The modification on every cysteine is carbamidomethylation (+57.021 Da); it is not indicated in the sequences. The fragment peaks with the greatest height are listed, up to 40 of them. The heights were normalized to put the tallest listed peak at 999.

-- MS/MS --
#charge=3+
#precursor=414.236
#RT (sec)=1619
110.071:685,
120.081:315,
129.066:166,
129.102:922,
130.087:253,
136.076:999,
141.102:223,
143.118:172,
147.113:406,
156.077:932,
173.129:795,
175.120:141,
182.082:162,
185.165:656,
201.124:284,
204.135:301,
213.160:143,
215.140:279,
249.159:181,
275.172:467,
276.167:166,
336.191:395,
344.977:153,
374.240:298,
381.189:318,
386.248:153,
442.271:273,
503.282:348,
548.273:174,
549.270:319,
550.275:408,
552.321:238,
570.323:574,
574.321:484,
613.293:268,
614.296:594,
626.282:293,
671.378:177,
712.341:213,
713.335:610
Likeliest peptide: KAIEAGPAEVAGK
Confidence: firm, 99%
Formula: C54H93N15O18; Matched intensity: 34%; Bond coverage: 8 of 12; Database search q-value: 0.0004; Protein: Microsomal triglyceride transfer protein large subunit (mttp, A0A0R4IVV0); Location: 257-269; Precursor neutral mass: 1239.686 Da; Specificity: one end was not made by the enzyme
Peak assignments: 147.113 = y1; 204.135 = y2; 275.172 = y3; 374.240 = y4; 503.282 = y5; 574.321 = y6; 671.378 = y7; 336.191 = y7^2+; 442.271 = b4; 570.323 = b6; 129.102 = y1-H2O; 130.087 = y1-NH3; 552.321 = b6-H2O

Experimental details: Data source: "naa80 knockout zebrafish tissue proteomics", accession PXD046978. Sample source (organism): Danio rerio. The sample: material: gut; genotype: wild type. Digestion: trypsin. Fragment spectra were generated by HCD and measured on Orbitrap Exploris 480.